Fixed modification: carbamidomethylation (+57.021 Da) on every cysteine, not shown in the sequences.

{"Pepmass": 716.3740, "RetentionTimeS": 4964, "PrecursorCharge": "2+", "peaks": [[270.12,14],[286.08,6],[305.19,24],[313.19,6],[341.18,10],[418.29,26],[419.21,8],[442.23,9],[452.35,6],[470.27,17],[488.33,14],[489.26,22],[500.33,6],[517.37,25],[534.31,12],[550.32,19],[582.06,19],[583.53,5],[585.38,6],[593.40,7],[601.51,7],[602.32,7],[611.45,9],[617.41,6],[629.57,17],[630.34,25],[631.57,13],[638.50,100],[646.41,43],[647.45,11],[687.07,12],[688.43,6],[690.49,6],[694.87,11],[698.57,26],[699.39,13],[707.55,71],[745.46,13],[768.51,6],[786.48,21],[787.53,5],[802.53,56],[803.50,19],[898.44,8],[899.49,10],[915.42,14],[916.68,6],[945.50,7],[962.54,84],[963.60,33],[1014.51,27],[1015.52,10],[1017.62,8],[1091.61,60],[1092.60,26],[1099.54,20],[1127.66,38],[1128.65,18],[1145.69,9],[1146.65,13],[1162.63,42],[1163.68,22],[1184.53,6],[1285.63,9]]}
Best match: GVLAECGVEVLGTK 90%
Modified residues: only the fixed ones | Calculated mass: 1430.7439 Da | Precursor mass error: -7.3 ppm | Protein's organism: Bacillus subtilis | Residues whose order the peaks leave open: G1-V2
Fragment assignments: 270.12 is b3, 305.19 is y3, 313.19 is a4, 341.18 is b4, 418.29 is y4, 419.21 is y4 isotope, 442.23 is a5, 452.35 is b5-H2O, 470.27 is b5, 500.33 is y5-NH3, 517.37 is y5, 582.06 is y11 2+, 602.32 is a6, 630.34 is b6, 638.50 is y12 2+, 646.41 is y6, 647.45 is y6 isotope, 707.55 is prec-H2O 2+, 745.46 is y7, 768.51 is b8-H2O, 786.48 is b8, 787.53 is b8 isotope, 802.53 is y8, 803.50 is y8 isotope, 915.42 is b9, 945.50 is y9-NH3, 962.54 is y9, 963.60 is y9 isotope, 1014.51 is b10, 1015.52 is b10 isotope, 1091.61 is y10, 1092.60 is y10 isotope, 1127.66 is b11, 1128.65 is b11 isotope, 1162.63 is y11, 1163.68 is y11 isotope, 1184.53 is b12, 1285.63 is b13

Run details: The sample was taken from Bacillus subtilis subsp. subtilis str. 168. Conditions of this sample: strain: 168 trp+; material: cells; extract: trypsin digest; method: LTQ Orbitrap Elite, CID. The protease here was trypsin. Fragmentation type: CID. Low-resolution MS/MS; allow 0.5 m/z on fragment masses.